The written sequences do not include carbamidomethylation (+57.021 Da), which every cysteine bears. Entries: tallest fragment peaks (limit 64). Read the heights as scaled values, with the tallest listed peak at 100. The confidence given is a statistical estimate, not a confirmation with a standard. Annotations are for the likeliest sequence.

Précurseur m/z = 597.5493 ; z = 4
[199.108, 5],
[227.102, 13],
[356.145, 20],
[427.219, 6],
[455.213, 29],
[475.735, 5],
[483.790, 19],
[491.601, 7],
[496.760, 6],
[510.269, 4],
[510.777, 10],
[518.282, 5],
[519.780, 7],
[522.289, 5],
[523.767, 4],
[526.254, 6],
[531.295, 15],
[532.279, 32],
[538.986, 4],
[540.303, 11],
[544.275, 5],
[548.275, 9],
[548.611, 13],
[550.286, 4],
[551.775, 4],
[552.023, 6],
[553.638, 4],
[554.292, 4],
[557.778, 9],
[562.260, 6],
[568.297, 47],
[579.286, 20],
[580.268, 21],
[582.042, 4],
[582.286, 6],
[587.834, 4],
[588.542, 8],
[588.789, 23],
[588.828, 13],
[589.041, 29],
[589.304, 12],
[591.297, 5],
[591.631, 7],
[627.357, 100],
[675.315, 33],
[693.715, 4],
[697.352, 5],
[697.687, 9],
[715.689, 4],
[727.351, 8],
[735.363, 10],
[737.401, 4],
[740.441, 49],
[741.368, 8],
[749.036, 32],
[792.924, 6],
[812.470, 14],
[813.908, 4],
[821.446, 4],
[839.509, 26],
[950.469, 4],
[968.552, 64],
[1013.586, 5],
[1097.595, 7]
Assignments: 675.315 y12^2+ | 749.036 y21^3+ | 510.777 b11-18^2+ | 727.351 y6 | 741.368 b22^3+ | 519.780 b11^2+ | 582.286 y10^2+ | 526.254 y14^3+
Ranked matches:
1. AATGKGPLDNLADHLADPNHVNF (90%)
Theoretical neutral mass: 2386.1666 Da
Error: +0.6 ppm
Share of listed intensity explained: 13%
Cleavages seen: 6 of 22
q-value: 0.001
Order not shown by the fragments: T3-D9, N10-L11, A12-D13, H14-D17, P18-N22

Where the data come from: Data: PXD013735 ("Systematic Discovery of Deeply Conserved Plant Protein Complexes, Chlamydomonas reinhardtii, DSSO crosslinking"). Sample origin: Chlamydomonas reinhardtii. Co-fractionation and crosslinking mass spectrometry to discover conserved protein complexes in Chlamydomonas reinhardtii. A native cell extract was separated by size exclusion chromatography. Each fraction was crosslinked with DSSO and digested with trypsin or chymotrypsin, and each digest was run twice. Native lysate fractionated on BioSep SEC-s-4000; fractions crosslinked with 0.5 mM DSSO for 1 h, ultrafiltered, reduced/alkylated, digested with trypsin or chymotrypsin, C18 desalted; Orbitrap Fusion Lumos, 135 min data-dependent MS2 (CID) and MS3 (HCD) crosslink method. The sample: run type: fraction series; strain: UTEX 90; material: whole-cell native extract; treatment: DSSO crosslinking (0.5 mM, 1 hour); extract: size exclusion chromatography fraction of native extract; fraction: SEC fraction 6. Protease for the digest: chymotrypsin. These are CID spectra acquired on Orbitrap Fusion Lumos.